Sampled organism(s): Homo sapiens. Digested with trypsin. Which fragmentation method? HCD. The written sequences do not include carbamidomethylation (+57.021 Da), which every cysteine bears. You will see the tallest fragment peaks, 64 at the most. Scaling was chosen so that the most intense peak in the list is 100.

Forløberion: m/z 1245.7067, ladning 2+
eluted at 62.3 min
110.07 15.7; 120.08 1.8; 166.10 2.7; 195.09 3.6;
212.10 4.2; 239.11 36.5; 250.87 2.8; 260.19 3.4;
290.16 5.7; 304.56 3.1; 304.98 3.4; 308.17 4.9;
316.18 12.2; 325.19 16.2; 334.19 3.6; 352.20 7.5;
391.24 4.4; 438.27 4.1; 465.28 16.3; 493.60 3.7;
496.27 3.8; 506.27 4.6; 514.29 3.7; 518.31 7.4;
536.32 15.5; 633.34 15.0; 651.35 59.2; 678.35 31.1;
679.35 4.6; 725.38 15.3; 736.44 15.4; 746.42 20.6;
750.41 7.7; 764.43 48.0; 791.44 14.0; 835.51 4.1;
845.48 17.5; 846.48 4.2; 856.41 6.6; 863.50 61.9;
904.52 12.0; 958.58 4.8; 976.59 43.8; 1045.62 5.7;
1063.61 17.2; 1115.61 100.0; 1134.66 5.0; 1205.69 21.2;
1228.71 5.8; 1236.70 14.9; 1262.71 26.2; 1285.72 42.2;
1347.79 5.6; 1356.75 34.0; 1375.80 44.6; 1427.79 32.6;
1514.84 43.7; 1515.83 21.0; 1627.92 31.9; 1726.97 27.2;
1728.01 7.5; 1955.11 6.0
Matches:
#1 HTILADIVISAAGIPNLITADMIK [0.99]
Precursor mass error: +2.5 ppm; Explained intensity: 88%; Cleavages seen: 19 of 23
Ions assigned: 1115.61 (y10); 863.50 (b8); 651.35 (b6); 764.43 (b7); 1375.80 (b14); 976.59 (b9); 1514.84 (y15); 1285.72 (y12); 239.11 (b2); 1356.75 (y13); 1427.79 (y14); 1627.92 (y16); 678.35 (y6); 1726.97 (y17); 1262.71 (b13); 1205.69 (b12); 746.42 (b7-H2O); 845.48 (b8-H2O); 1063.61 (b10); 465.28 (b4); 325.19 (internal IPN); 110.07 (imm H); 536.32 (b5); 736.44 (a7); 633.34 (b6-H2O); 1236.70 (precursor-H2O++); 791.44 (y7); 904.52 (y8); 352.20 (b3); 518.31 (b5-H2O); 1955.11 (y19); 1228.71 (y11); 1045.62 (b10-H2O); 1134.66 (b11); 958.58 (b9-H2O); 506.27 (y4); 391.24 (y3); 212.10 (internal PN); 438.27 (internal IPNL); 334.19 (b3-H2O); 260.19 (y2)